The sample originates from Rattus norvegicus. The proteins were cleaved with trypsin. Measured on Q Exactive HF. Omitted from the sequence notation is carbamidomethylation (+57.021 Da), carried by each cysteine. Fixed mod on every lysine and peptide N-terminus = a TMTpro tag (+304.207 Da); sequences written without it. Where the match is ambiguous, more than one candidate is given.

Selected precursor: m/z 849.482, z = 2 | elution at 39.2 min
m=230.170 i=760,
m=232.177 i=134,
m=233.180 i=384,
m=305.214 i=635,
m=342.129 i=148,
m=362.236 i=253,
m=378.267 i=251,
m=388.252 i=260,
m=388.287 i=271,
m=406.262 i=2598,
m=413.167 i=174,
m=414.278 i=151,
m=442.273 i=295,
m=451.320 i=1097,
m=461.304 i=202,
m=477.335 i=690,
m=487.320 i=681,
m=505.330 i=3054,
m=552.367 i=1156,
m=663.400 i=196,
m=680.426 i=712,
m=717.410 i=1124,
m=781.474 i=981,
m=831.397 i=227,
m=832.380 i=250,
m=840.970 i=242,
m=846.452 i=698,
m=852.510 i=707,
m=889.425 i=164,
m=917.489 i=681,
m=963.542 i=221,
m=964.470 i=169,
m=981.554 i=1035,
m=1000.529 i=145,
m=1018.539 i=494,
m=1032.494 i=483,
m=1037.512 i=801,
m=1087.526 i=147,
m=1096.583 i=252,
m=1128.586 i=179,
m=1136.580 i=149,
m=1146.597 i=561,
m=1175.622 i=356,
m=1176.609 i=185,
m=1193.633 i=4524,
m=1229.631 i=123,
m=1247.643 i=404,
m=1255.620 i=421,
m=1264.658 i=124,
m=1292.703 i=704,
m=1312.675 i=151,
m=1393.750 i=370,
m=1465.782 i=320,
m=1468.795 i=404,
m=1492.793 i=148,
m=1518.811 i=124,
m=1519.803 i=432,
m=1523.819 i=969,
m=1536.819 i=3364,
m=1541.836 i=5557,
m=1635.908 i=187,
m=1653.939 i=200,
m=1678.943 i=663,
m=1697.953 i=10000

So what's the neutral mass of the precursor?
Neutral mass: 1696.949 Da; formula: (m/z − 1.00728) × 2.

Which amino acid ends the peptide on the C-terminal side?
The residue is lysine (K).

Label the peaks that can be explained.
451.32 → y1 +K
552.37 → y2 +T
680.43 → y3 +Q
781.47 → y4 +T
852.51 → y5 +A
981.55 → y6 +E
1096.58 → y7 +N[+0.9840]
1193.63 → y8 +P
1292.70 → y9 +V
406.26 → b1 +T
505.33 → b2 +V
717.41 → b4 +PN[+0.9840]
846.45 → b5 +E
917.49 → b6 +A
1018.54 → b7 +T
1146.60 → b8 +Q
1247.64 → b9 +T
663.40 → y3-NH3
963.54 → y6-H2O
1175.62 → y8-H2O
1176.61 → y8-NH3
487.32 → b2-H2O
1000.53 → b7-H2O
1128.59 → b8-H2O
1229.63 → b9-H2O
378.27 → a1
477.34 → a2
840.97 → precursor-NH3 2+
1697.95 → precursor
342.13 → internal-PN[+0.9840]E
413.17 → internal-PN[+0.9840]EA
305.21 → intact tag

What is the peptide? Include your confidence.
TVPN[+0.9840]EATQTK
Estimated confidence: near certain

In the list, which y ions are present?
y1, y2, y3, y4, y5, y6, y7, y8 and y9.

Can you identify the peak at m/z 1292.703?
At m/z 1292.703 the ion is y9, which denotes the last 9 residues (VPNEATQTK), charge 1+.

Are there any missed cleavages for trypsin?
None.

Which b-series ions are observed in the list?
b1, b2, b4, b5, b6, b7, b8 and b9.